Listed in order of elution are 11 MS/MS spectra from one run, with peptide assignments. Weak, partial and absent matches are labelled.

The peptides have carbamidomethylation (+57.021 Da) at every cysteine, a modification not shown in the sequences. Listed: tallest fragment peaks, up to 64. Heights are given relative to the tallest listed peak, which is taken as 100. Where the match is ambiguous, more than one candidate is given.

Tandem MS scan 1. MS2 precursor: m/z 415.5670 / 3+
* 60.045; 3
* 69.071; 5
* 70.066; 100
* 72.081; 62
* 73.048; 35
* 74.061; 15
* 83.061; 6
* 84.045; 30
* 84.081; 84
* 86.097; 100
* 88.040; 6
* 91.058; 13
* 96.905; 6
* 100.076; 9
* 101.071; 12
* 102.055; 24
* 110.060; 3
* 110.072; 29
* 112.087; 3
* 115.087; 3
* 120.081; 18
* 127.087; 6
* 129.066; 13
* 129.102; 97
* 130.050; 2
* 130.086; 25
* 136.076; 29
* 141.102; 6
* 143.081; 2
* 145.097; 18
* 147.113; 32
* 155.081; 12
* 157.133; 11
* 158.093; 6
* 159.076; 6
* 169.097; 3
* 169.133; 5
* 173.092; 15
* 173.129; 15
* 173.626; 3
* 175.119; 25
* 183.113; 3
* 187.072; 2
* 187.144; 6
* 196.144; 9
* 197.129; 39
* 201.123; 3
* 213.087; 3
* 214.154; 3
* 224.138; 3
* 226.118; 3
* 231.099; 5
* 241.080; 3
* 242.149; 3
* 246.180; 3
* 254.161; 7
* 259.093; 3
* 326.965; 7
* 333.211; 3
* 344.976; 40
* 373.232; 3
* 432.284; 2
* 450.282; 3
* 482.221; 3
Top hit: QIEEAGGKVSVK
Estimated probability: 0.99
Explained intensity: 48%
Bonds covered: 6 of 11
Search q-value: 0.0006
Neutral mass: 1243.679 Da
Peak identities: 147.113 = y1, 74.061 = y1++, 246.180 = y2, 333.211 = y3, 432.284 = y4, 373.232 = y8++, 242.149 = b2, 129.102 = y1-H2O, 130.086 = y1-NH3, 224.138 = b2-H2O, 482.221 = b4-H2O, 101.071 = a1, 214.154 = a2, 60.045 = imm S, 72.081 = imm V, 84.045 = imm E-H2O, 84.081 = imm K-NH3, 86.097 = imm L/I, 102.055 = imm E

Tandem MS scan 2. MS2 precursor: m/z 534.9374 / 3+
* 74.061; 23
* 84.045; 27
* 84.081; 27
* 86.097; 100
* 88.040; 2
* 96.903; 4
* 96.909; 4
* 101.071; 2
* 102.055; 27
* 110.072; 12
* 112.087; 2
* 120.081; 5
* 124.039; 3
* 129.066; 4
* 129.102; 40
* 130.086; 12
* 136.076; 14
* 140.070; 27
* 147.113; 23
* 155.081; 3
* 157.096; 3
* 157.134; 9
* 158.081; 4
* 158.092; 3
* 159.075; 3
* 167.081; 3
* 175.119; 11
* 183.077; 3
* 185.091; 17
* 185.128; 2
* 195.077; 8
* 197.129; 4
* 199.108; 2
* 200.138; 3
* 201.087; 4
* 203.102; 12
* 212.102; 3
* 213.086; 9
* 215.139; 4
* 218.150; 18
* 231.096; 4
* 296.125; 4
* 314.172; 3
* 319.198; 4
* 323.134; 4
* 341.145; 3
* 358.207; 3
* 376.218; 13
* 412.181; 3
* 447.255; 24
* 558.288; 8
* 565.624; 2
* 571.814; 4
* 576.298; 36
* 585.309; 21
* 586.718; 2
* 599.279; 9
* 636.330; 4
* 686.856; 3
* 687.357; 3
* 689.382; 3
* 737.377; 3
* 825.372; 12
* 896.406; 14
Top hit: ETTERPEAIEAGTAK
Estimated probability: 0.99
Explained intensity: 74%
Bonds covered: 11 of 14
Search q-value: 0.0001
Neutral mass: 1601.790 Da
Peak identities: 147.113 = y1, 74.061 = y1++, 218.150 = y2, 319.198 = y3, 376.218 = y4, 447.255 = y5, 576.298 = y6, 689.382 = y7, 571.814 = y11++, 636.330 = y12++, 686.856 = y13++, 737.377 = y14++, 231.096 = b2, 129.102 = y1-H2O, 130.086 = y1-NH3, 200.138 = y2-H2O, 358.207 = y4-H2O, 558.288 = y6-H2O, 213.086 = b2-H2O, 599.279 = b5-H2O, 825.372 = b7-H2O, 896.406 = b8-H2O, 102.055 = a1, 203.102 = a2, 101.071 = internal AG-CO, 129.066 = internal AG, 157.134 = internal AI-CO, 159.075 = internal GT, 183.077 = internal EA-H2O, 185.128 = internal AI, 201.087 = internal EA, 314.172 = internal EAI, 84.045 = imm E-H2O, 84.081 = imm K-NH3, 86.097 = imm L/I, 112.087 = imm R-NH3, 687.357 = y13++ M+1

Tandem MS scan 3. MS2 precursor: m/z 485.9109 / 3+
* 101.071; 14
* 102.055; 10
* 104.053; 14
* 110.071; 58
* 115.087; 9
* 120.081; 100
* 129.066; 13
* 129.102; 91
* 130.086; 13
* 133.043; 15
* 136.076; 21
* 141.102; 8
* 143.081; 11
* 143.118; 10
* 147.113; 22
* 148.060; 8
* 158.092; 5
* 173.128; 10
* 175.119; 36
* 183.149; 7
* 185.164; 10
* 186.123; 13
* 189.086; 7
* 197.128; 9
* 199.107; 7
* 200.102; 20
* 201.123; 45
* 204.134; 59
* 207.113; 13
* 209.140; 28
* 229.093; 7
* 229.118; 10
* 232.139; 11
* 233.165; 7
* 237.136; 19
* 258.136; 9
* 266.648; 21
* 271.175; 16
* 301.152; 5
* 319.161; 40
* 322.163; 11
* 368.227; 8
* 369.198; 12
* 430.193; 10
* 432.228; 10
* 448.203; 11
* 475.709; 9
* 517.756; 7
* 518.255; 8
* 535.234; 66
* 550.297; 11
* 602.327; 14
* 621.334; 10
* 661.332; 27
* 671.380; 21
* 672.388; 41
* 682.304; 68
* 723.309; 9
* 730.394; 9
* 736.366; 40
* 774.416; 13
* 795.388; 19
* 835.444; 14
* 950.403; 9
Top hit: KVGM(+15.99)TQIFSEDGK
Estimated probability: 0.99
Explained intensity: 49%
Bonds covered: 8 of 12
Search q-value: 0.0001
Neutral mass: 1454.711 Da
Peak identities: 147.113 = y1, 204.134 = y2, 319.161 = y3, 448.203 = y4, 535.234 = y5, 682.304 = y6, 795.388 = y7, 432.228 = b4, 661.332 = b6, 774.416 = b7, 129.102 = y1-H2O, 130.086 = y1-NH3, 186.123 = y2-H2O, 301.152 = y3-H2O, 430.193 = y4-H2O, 368.227 = b4-CH4SO, 258.136 = b5-H2O++, 322.163 = b6-H2O++, 101.071 = imm Q, 102.055 = imm E, 104.053 = imm M, 120.081 = imm F

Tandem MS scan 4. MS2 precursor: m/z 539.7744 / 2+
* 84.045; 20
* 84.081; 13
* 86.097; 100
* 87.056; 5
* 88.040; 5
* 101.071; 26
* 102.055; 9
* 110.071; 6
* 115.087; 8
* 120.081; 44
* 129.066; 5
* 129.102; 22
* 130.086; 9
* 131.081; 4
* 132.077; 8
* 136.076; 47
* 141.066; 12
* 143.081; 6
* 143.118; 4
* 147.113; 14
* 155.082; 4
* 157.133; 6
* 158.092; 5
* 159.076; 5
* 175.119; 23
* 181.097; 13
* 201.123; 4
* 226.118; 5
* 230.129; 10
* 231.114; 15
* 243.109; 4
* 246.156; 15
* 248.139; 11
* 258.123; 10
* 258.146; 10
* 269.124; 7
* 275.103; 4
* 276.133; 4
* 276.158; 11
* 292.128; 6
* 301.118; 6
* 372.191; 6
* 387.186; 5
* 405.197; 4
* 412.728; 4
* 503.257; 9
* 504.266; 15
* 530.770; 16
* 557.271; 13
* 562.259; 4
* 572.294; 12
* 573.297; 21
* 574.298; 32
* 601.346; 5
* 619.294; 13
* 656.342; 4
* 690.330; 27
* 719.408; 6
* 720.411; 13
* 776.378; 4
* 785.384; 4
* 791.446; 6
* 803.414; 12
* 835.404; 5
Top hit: QFIADVEEK
Estimated probability: 0.99
Explained intensity: 54%
Bonds covered: 7 of 8
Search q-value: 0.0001
Neutral mass: 1077.534 Da
Peak identities: 147.113 = y1, 276.158 = y2, 405.197 = y3, 504.266 = y4, 619.294 = y5, 690.330 = y6, 803.414 = y7, 276.133 = b2, 129.102 = y1-H2O, 130.086 = y1-NH3, 258.146 = y2-H2O, 387.186 = y3-H2O, 258.123 = b2-H2O, 372.191 = b3-NH3, 557.271 = b5-H2O, 656.342 = b6-H2O, 785.384 = b7-H2O, 101.071 = a1, 248.139 = a2, 530.770 = p-H2O++, 84.045 = imm E-H2O, 84.081 = imm K-NH3, 86.097 = imm L/I, 88.040 = imm D, 102.055 = imm E, 120.081 = imm F

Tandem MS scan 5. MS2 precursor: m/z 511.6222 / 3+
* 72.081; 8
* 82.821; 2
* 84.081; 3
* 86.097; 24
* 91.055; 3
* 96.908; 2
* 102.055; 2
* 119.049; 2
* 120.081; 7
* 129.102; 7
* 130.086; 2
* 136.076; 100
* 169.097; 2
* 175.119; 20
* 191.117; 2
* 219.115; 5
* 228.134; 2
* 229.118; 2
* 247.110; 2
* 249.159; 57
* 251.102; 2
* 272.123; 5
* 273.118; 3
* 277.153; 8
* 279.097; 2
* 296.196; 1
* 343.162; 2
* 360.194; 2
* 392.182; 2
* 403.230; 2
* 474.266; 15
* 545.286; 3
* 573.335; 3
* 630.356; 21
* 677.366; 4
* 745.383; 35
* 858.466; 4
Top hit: M(+15.99)VIPATKVPAFSAGK
Estimated probability: 0.60
Neutral mass: 1531.845 Da
Peak identities: 677.366 = y7, 247.110 = b2, 360.194 = b3, 129.102 = y1-H2O, 130.086 = y1-NH3, 296.196 = b3-CH4SO, 219.115 = a2, 72.081 = imm V, 84.081 = imm K-NH3, 86.097 = imm L/I, 120.081 = imm F
Probable second peptide in the scan: YLDGVAIDR/2 at m/z 511.27, with 175.119 = y1, 277.153 = b2, 392.182 = b3, 403.230 = y3, 474.266 = y4, 573.335 = y5, 630.356 = y6, 745.383 = y7, 858.466 = y8

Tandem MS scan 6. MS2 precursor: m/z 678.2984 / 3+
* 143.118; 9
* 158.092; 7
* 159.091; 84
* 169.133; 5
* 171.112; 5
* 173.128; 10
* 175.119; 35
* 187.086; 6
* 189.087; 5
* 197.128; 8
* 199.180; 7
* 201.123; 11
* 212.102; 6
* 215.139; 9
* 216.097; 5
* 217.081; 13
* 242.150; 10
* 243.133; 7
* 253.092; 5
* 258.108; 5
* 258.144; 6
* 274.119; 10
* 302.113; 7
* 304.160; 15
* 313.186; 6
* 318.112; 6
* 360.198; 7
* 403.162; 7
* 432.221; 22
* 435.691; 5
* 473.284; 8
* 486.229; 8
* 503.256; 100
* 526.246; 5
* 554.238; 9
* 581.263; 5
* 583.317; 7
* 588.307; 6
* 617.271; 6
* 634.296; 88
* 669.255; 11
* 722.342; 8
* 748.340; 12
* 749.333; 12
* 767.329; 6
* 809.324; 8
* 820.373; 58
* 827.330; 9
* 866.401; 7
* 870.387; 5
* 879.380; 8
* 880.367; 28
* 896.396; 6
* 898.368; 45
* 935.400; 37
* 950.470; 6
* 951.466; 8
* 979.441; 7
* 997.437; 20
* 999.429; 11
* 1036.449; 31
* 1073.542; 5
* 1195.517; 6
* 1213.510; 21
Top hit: MGEVHDGTAVTDWMAQER
Estimated probability: 0.99
Explained intensity: 76%
Bonds covered: 12 of 17
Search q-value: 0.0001
Neutral mass: 2031.873 Da
Peak identities: 175.119 = y1, 304.160 = y2, 432.221 = y3, 503.256 = y4, 634.296 = y5, 820.373 = y6, 935.400 = y7, 1036.449 = y8, 318.112 = b3, 554.238 = b5, 827.330 = b8, 898.368 = b9, 997.437 = b10, 1213.510 = b12, 158.092 = y1-NH3, 486.229 = y4-NH3, 617.271 = y5-NH3, 809.324 = b8-H2O, 880.367 = b9-H2O, 526.246 = a5, 143.118 = internal AV-CO, 171.112 = internal AV, 173.128 = internal VT-CO, 189.087 = internal TD-CO, 201.123 = internal VT, 217.081 = internal TD, 253.092 = internal HD, 258.108 = internal QE, 274.119 = internal DW-CO, 302.113 = internal DW, 403.162 = internal TDW, 159.091 = imm W

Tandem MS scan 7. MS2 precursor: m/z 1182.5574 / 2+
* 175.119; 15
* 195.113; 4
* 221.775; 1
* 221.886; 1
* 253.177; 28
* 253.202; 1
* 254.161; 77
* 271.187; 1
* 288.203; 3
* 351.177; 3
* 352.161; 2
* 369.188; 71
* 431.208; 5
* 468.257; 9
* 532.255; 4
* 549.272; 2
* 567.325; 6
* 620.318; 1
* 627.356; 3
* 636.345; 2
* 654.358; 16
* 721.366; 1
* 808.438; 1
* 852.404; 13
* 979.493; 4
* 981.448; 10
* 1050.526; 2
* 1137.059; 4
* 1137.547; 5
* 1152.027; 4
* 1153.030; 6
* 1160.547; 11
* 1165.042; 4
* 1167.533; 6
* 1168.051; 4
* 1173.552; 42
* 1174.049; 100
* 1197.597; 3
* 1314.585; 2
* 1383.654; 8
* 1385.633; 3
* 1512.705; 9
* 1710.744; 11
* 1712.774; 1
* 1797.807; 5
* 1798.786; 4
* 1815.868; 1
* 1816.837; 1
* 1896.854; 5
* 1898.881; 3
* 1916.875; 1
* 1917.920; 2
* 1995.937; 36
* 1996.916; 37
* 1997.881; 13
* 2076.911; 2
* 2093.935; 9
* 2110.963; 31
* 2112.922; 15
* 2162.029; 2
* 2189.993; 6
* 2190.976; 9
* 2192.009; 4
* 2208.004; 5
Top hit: RPDVVSPGGNAFGEEMTATCLR
Estimated probability: 0.99
Explained intensity: 77%
Bonds covered: 17 of 21
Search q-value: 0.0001
Neutral mass: 2363.100 Da
Peak identities: 175.119 = y1, 288.203 = y2, 620.318 = y5, 721.366 = y6, 852.404 = y7, 981.448 = y8, 1314.585 = y11, 1385.633 = y12, 1710.744 = y16, 1797.807 = y17, 1896.854 = y18, 1995.937 = y19, 2110.963 = y20, 2208.004 = y21, 254.161 = b2, 369.188 = b3, 468.257 = b4, 567.325 = b5, 654.358 = b6, 808.438 = b8, 979.493 = b10, 1050.526 = b11, 1197.597 = b12, 1383.654 = b14, 1512.705 = b15, 1916.875 = b19, 2076.911 = b20, 2189.993 = b21, 431.208 = y3-NH3, 532.255 = y4-NH3, 2093.935 = y20-NH3, 2190.976 = y21-NH3, 351.177 = b3-H2O, 352.161 = b3-NH3, 636.345 = b6-H2O, 1798.786 = b18-NH3, 1898.881 = b19-H2O, 1173.552 = p-H2O++, 1174.049 = p-NH3++

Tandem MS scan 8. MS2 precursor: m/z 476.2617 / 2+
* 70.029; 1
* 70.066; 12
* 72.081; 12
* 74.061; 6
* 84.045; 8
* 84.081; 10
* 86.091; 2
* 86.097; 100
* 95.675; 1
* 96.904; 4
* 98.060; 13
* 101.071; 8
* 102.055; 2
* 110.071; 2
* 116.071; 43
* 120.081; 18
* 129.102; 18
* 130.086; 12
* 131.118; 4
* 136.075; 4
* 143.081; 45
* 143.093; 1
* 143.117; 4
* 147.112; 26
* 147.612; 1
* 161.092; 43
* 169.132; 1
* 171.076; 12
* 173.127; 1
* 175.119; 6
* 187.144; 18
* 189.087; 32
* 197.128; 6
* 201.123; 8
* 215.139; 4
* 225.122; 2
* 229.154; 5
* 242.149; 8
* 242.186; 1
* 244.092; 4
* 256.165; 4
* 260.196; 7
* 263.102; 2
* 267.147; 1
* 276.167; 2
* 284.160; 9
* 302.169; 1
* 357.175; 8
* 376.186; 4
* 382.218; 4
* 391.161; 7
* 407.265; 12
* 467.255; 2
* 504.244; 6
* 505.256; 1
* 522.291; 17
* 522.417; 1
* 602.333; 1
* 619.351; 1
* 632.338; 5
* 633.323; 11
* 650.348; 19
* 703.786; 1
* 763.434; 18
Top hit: STLQDFLK
Estimated probability: 0.99
Explained intensity: 71%
Bonds covered: 6 of 7
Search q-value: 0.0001
Neutral mass: 950.509 Da
Peak identities: 147.112 = y1, 260.196 = y2, 407.265 = y3, 522.291 = y4, 650.348 = y5, 763.434 = y6, 382.218 = y6++, 189.087 = b2, 302.169 = b3, 129.102 = y1-H2O, 130.086 = y1-NH3, 242.186 = y2-H2O, 632.338 = y5-H2O, 633.323 = y5-NH3, 171.076 = b2-H2O, 284.160 = b3-H2O, 161.092 = a2, 467.255 = p-H2O++, 187.144 = internal TL-CO, 197.128 = internal TL-H2O, 215.139 = internal TL, 242.149 = internal LQ, 244.092 = internal QD, 263.102 = internal DF, 357.175 = internal LQD, 376.186 = internal DFL, 391.161 = internal QDF, 504.244 = internal LQDF, 74.061 = imm T, 84.045 = imm Q-NH3, 84.081 = imm K-NH3, 86.097 = imm L/I, 101.071 = imm Q, 120.081 = imm F

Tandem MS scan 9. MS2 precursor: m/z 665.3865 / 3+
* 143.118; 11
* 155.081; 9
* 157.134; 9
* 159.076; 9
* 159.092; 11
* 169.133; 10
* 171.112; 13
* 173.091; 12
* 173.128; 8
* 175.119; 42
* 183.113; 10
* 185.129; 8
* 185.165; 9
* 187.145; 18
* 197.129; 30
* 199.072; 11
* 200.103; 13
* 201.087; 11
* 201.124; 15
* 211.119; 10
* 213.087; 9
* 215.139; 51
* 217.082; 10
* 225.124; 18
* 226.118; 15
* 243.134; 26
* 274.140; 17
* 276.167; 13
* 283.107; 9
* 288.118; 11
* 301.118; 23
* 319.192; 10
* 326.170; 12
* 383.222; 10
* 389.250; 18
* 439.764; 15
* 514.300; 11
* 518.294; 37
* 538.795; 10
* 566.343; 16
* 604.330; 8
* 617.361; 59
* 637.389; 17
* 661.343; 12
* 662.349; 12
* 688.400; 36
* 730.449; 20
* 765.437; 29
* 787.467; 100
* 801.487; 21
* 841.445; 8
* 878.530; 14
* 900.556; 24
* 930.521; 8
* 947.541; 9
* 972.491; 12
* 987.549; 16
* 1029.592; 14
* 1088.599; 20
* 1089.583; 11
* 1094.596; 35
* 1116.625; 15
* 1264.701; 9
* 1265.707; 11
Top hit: ARPQIAQLSELGLVELTR
Estimated probability: 0.99
Explained intensity: 68%
Bonds covered: 13 of 17
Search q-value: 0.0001
Neutral mass: 1993.138 Da
Peak identities: 175.119 = y1, 276.167 = y2, 389.250 = y3, 518.294 = y4, 617.361 = y5, 730.449 = y6, 787.467 = y7, 900.556 = y8, 1029.592 = y9, 1116.625 = y10, 566.343 = b5, 319.192 = b6++, 765.437 = b7, 383.222 = b7++, 439.764 = b8++, 1094.596 = b10, 1264.701 = b12, 211.119 = b2-NH3, 947.541 = b9-H2O, 538.795 = b10-H2O++, 143.118 = internal LG-CO, 157.134 = internal IA-CO, 171.112 = internal LG, 173.128 = internal LS-CO, 183.113 = internal LS-H2O, 185.129 = internal IA, 187.145 = internal LT-CO, 197.129 = internal LT-H2O, 199.072 = internal SE-H2O, 200.103 = internal AQ, 201.124 = internal LS, 215.139 = internal LT, 217.082 = internal SE, 225.124 = internal EL-H2O, 226.118 = internal PQ, 243.134 = internal EL, 1265.707 = b12 M+1

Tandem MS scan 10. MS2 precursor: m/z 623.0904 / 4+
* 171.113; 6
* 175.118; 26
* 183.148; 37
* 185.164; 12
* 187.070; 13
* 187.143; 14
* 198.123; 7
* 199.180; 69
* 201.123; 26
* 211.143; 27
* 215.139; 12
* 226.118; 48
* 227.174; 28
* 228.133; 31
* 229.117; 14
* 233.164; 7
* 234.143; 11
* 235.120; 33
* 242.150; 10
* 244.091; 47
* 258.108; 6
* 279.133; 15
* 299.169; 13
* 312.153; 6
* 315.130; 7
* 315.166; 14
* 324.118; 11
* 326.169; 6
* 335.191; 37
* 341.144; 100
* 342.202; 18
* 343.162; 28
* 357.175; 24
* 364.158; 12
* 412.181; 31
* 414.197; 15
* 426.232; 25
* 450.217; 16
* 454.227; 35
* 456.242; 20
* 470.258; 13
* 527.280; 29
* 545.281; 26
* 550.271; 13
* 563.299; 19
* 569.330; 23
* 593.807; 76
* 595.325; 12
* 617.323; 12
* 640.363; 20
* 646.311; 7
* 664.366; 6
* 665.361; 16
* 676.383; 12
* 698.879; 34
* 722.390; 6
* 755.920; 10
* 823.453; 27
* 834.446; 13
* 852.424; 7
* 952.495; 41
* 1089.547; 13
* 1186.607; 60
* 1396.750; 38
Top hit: LLDAGVAPQDIPLPHEFILDTSK
Estimated probability: 0.99
Explained intensity: 78%
Bonds covered: 15 of 22
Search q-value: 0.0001
Neutral mass: 2488.332 Da
Peak identities: 234.143 = y2, 335.191 = y3, 450.217 = y4, 563.299 = y5, 676.383 = y6, 823.453 = y7, 952.495 = y8, 1089.547 = y9, 545.281 = y9++, 1186.607 = y10, 593.807 = y10++, 1396.750 = y12, 698.879 = y12++, 617.323 = y16+++, 227.174 = b2, 342.202 = b3, 470.258 = b5, 569.330 = b6, 640.363 = b7, 199.180 = a2, 171.113 = internal VA, 183.148 = internal IP-CO, 187.070 = internal DA, 198.123 = internal PQ-CO, 201.123 = internal LD-CO, 211.143 = internal IP, 226.118 = internal PQ, 228.133 = internal AGV, 229.117 = internal LD, 235.120 = internal PH, 244.091 = internal QD, 299.169 = internal AGVA, 326.169 = internal DIP, 341.144 = internal PQD, 343.162 = internal DAGV, 357.175 = internal QDI, 364.158 = internal PHE, 412.181 = internal APQD, 454.227 = internal PQDI, 664.366 = internal PQDIPL

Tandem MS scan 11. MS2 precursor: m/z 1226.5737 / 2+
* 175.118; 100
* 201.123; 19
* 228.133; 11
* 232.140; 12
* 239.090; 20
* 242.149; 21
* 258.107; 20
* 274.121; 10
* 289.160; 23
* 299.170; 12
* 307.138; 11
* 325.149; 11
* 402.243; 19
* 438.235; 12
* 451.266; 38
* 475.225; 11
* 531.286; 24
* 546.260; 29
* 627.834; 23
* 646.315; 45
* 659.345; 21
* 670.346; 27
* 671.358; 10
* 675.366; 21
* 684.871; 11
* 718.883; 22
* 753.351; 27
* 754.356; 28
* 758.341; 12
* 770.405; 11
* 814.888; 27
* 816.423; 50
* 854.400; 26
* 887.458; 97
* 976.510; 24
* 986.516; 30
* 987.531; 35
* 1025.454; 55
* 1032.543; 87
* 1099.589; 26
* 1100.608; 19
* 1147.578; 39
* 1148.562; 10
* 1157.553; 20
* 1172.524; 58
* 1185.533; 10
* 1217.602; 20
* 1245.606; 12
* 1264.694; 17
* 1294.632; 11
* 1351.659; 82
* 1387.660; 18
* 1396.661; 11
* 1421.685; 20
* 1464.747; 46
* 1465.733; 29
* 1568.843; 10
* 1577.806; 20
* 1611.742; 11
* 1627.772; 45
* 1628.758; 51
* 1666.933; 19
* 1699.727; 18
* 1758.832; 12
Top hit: DDVQGACEILGFDPLYLANEGR
Estimated probability: 0.99
Explained intensity: 26%
Bonds covered: 10 of 21
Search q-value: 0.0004
Neutral mass: 2451.133 Da
Peak identities: 175.118 = y1, 232.140 = y2, 475.225 = y4, 546.260 = y5, 659.345 = y6, 1032.543 = y9, 1147.578 = y10, 1294.632 = y11, 1351.659 = y12, 1464.747 = y13, 299.170 = internal LAN

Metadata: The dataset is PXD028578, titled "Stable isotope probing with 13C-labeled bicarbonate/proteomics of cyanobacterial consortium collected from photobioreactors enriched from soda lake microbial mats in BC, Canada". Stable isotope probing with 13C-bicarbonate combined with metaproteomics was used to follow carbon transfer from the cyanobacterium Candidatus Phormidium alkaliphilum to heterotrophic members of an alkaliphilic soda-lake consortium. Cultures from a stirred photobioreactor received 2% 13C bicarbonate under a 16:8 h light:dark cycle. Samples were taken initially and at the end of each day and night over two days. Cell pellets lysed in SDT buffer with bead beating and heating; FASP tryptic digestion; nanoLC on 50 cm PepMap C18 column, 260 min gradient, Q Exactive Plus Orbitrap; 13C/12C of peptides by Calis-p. The sample: organism: cyanobacterial consortium (Candidatus Phormidium alkaliphilum with heterotrophic bacteria); material: cell pellet; treatment: 13C-bicarbonate (2% 13C); setting: stirred photobioreactor, 16:8 h light:dark. Proteolytic enzyme: trypsin. The method of fragmentation was HCD.